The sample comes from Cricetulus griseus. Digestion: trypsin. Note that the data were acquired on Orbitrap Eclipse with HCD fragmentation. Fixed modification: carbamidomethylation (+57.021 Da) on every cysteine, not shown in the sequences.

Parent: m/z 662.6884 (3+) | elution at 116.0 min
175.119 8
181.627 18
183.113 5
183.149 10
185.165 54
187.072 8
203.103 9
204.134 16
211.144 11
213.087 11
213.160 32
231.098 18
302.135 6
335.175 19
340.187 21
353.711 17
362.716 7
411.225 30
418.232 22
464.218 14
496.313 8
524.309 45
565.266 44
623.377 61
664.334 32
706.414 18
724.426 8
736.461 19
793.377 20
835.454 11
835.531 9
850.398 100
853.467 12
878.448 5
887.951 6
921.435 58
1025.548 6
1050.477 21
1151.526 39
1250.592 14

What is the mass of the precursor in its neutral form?
From (m/z − 1.00728) × 3 we get 1985.043 Da.

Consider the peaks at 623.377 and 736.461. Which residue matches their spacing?
The two peaks differ by 113.084; this matches leucine or isoleucine (L/I), residue mass 113.084.

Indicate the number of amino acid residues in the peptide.
Its length is 19 residues.

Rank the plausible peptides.
VLPLEALVTEAGEVTEMGK 99%

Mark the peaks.
- y8, 850.40
- b6, 623.38
- y9, 921.44
- a2, 185.17
- int. PLEAL, 524.31
- y5, 565.27
- y11, 1151.53
- y6, 664.33
- b2, 213.16
- int. PLEA, 411.23
- y10, 1050.48
- int. PLE, 340.19
- y7, 793.38
- y3, 335.18
- b7, 736.46
- int. TE, 231.10
- y2, 204.13
- y4, 464.22
- y12, 1250.59
- int. LP, 211.14
- int. TE-H2O, 213.09
- int. LP-CO, 183.15
- int. TE-CO, 203.10
- b8, 835.53
- int. GE, 187.07
- int. TEA, 302.14
- y17-H2O^2, 878.45